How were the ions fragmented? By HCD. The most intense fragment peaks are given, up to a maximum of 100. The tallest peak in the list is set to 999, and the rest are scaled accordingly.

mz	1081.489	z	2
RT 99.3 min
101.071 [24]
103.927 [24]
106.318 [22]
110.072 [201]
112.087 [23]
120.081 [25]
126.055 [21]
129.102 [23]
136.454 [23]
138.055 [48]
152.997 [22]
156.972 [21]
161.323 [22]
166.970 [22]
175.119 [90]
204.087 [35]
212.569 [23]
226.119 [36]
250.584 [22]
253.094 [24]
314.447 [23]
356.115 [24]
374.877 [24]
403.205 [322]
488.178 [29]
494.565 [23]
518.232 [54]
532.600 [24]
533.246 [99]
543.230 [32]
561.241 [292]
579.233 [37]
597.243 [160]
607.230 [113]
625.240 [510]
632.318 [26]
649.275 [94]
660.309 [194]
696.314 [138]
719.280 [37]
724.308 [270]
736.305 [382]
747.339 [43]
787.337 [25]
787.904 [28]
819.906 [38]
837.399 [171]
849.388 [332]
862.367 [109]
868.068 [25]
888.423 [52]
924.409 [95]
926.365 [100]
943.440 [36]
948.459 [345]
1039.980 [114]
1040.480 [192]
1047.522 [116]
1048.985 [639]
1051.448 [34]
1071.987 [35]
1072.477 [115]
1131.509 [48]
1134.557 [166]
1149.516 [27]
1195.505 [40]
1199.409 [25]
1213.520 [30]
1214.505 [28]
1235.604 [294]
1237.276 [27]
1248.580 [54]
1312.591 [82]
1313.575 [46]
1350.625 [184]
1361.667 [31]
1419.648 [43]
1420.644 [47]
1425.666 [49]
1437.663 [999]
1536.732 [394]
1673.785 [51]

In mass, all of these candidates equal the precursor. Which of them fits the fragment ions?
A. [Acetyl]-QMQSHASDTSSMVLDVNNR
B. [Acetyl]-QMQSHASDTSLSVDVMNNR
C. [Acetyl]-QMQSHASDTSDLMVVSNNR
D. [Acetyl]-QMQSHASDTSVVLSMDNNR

D
Series b and y, matched ions: 7 for A, 7 for B, 8 for C and 14 for D.

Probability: 99%
Annotation: 101.071 immonium Q, 110.072 immonium H, 112.087 immonium R-NH3, 175.119 y1, 403.205 y3, 518.232 y4, 649.275 y5, 719.280 y6-NH3, 736.305 y6, 849.388 y7, 948.459 y8, 1047.522 y9, 1072.477 precursor-H2O(2+), 1134.557 y10, 1214.505 b11, 1235.604 y11, 1313.575 b12, 1350.625 y12, 1419.648 y13-H2O, 1420.644 y13-NH3, 1437.663 y13